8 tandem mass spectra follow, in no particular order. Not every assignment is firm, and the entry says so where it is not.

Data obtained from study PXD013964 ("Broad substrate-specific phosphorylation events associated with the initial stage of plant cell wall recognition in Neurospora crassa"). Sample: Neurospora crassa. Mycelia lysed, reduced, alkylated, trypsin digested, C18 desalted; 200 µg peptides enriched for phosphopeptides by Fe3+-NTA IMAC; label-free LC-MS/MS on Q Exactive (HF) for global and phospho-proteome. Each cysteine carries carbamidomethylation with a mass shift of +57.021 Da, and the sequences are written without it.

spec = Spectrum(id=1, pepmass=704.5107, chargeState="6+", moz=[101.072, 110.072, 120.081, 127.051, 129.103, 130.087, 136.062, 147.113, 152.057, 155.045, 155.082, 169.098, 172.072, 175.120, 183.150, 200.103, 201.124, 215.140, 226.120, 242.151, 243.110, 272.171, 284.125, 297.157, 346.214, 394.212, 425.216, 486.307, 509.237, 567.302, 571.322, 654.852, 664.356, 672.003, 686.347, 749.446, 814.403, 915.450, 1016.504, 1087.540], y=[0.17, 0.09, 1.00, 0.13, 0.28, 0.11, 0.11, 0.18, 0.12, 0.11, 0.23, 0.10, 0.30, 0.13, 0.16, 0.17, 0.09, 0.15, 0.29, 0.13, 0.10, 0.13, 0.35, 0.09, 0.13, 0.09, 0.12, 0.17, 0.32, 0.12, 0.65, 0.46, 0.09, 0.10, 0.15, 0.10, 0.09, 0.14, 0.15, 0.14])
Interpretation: unassigned

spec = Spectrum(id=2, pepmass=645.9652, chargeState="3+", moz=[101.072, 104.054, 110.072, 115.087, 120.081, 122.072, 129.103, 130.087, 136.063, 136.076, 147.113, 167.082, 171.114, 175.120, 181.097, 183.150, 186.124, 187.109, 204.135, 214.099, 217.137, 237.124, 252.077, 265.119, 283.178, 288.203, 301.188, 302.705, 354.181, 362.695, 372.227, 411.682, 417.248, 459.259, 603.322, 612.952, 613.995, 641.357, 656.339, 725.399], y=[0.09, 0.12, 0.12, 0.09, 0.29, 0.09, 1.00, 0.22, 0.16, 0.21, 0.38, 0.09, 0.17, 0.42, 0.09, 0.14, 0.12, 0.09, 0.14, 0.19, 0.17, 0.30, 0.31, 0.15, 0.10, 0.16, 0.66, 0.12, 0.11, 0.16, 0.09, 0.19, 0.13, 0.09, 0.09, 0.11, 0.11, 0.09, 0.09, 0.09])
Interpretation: no peptide assigned

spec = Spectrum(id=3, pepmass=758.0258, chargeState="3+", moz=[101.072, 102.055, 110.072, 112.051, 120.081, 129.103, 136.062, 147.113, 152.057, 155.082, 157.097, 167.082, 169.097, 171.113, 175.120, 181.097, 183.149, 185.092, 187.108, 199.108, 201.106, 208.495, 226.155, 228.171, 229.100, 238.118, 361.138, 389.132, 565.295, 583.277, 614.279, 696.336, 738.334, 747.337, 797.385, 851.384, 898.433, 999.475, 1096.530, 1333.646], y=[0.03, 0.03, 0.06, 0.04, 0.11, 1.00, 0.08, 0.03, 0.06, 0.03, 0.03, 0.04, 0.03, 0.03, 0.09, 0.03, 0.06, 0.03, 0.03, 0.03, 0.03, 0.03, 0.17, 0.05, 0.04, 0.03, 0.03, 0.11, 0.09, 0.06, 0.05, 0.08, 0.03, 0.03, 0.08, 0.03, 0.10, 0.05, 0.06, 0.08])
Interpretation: none found

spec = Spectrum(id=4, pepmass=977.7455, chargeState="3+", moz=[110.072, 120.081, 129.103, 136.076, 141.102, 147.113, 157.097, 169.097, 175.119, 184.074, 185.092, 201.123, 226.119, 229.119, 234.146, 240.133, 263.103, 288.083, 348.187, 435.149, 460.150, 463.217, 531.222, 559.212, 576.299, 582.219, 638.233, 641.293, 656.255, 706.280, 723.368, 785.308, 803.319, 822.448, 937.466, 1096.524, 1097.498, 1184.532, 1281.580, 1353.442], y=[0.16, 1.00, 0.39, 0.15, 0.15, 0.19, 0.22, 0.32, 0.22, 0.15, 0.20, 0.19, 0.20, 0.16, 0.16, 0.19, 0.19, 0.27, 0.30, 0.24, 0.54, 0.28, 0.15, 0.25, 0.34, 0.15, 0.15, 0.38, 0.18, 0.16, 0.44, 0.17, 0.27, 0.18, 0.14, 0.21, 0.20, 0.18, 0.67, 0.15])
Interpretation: not identified

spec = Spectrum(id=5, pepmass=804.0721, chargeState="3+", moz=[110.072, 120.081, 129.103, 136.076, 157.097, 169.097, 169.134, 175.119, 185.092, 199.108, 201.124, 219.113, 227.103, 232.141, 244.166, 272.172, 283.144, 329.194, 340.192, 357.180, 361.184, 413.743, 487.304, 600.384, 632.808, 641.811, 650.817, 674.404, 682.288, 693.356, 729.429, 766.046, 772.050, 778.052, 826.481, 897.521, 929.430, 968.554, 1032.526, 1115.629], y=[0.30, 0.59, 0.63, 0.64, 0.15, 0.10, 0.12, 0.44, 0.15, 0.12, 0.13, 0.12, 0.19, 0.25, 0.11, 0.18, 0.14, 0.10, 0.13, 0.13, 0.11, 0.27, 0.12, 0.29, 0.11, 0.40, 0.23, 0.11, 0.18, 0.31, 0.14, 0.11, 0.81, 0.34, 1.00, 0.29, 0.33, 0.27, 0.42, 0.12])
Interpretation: no confident match

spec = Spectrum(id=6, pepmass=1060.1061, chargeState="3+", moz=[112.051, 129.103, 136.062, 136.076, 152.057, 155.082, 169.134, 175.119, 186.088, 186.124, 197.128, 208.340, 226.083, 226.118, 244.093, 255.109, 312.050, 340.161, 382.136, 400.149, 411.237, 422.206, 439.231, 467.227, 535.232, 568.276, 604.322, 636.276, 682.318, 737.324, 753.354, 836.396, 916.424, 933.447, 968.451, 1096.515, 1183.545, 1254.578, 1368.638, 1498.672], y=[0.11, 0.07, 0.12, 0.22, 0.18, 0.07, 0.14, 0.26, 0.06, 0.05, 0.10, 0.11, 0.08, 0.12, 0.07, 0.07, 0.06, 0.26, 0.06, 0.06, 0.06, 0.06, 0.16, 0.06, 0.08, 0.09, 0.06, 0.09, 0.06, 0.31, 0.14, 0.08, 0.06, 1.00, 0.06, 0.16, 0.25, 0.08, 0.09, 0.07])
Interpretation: unknown

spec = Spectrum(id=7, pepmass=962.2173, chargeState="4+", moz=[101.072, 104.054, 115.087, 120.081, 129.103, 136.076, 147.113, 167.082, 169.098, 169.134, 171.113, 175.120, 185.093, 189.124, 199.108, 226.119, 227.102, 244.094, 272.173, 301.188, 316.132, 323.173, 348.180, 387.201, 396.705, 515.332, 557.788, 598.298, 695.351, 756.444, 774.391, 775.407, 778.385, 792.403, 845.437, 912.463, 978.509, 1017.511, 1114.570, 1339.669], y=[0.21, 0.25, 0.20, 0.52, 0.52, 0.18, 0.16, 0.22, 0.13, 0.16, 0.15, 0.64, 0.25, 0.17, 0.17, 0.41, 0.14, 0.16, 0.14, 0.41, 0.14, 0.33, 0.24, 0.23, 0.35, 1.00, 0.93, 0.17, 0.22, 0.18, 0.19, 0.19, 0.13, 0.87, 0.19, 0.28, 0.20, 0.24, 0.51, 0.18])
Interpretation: no reliable match

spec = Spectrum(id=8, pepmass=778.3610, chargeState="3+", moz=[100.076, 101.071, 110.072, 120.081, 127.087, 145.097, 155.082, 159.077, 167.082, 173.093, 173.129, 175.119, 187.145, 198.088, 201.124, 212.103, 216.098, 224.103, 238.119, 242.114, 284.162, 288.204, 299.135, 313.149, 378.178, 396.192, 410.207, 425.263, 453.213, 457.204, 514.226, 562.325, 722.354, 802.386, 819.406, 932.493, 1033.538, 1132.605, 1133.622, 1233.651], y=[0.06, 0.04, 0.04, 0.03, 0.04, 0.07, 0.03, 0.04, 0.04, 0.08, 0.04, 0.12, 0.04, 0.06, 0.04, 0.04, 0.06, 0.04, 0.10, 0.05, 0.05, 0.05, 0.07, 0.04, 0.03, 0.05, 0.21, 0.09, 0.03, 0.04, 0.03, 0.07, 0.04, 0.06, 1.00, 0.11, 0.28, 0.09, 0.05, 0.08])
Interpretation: ATT(ph)GTGTGSASQTVTIPCHHIR, probability 0.25; else ATTGTGTGS(ph)ASQTVTIPCHHIR, probability 0.20; else ATTGTGTGSAS(ph)QTVTIPCHHIR, probability 0.15; else ATTGT(ph)GTGSASQTVTIPCHHIR, probability 0.15
Labelled peaks for the leading candidate:
m/z 819.406: y6
m/z 1033.538: y8
m/z 410.207: y6^2
m/z 175.119: y1
m/z 932.493: y7
m/z 1132.605: y9
m/z 425.263: y3
m/z 173.093: b2
m/z 1233.651: y10
m/z 562.325: y4
m/z 145.097: a2
m/z 802.386: y6-17
m/z 198.088: internal-SQ-18
m/z 216.098: internal-SQ
m/z 288.204: y2
m/z 1133.622: y9 iso1
m/z 110.072: H immonium
m/z 201.124: internal-TV
m/z 722.354: y5
m/z 313.149: b4-98
m/z 101.071: Q immonium
m/z 159.077: internal-GT
m/z 173.129: internal-TV-28
m/z 155.082: b2-18